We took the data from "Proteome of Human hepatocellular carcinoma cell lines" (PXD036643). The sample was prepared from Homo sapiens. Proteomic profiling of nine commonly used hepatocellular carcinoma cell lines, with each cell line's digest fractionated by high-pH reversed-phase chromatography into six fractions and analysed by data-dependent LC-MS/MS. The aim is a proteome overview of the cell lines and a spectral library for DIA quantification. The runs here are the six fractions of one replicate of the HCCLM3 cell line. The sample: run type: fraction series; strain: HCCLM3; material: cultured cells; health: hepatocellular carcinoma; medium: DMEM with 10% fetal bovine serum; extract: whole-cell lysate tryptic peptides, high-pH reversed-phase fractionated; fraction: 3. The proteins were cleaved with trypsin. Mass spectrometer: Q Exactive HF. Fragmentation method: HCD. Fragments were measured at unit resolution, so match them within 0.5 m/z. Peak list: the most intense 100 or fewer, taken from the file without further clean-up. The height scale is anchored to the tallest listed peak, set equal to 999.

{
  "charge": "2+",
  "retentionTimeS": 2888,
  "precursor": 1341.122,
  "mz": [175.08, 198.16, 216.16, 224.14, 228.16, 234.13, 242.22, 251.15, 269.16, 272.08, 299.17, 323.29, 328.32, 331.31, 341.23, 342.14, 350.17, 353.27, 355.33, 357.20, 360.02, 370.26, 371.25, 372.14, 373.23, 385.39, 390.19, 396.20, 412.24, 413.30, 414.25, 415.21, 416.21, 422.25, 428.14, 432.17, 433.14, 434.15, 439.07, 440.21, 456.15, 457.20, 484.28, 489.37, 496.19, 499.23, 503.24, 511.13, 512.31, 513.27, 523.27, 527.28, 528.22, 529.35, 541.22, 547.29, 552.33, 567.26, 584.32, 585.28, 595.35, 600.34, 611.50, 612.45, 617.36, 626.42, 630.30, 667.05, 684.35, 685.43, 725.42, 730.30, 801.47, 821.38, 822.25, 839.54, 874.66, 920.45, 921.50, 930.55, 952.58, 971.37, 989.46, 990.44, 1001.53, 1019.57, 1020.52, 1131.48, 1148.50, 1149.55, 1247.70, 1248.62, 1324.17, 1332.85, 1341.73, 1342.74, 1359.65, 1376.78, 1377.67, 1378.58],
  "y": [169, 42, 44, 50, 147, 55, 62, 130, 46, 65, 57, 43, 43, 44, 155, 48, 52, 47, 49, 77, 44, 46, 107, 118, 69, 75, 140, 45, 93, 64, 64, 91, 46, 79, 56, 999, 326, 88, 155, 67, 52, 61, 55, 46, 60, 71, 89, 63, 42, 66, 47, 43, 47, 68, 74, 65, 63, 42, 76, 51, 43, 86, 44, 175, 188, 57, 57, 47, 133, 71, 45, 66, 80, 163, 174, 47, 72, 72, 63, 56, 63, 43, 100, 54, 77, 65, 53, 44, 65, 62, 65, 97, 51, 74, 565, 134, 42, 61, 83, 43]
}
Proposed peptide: QSATSATSSNALWEVEVVHHDPC[Carbamidomethyl]R [strong]
Molecular formula: C112H173N35O40S | Backbone bonds with an ion: 10 of 23 | Source protein: Inositol 1,4,5-trisphosphate-gated calcium channel ITPR3 (ITPR3, Q14573) | Taxon: Homo sapiens
Identified fragments: y1 = 175.08, b2-H2O = 198.16, b2 = 216.16, b3-H2O = 269.16, b4-H2O = 370.26, b4-NH3 = 371.25, y3-NH3 = 415.21, y3 = 432.17, y3 isotope = 433.14, b5-H2O = 457.20, b6-H2O = 528.22, y4 = 547.29, b7-NH3 = 630.30, y5 = 684.35, y5 isotope = 685.43, y6 or b9 = 821.38, y7 = 920.45, b11-NH3 = 989.46, b11-NH3 isotope = 990.44, y8-H2O = 1001.53, y8 = 1019.57, y8 isotope = 1020.52, y9-NH3 = 1131.48, y9 = 1148.50, y10 = 1247.70, y11-NH3 = 1359.65, y11 = 1376.78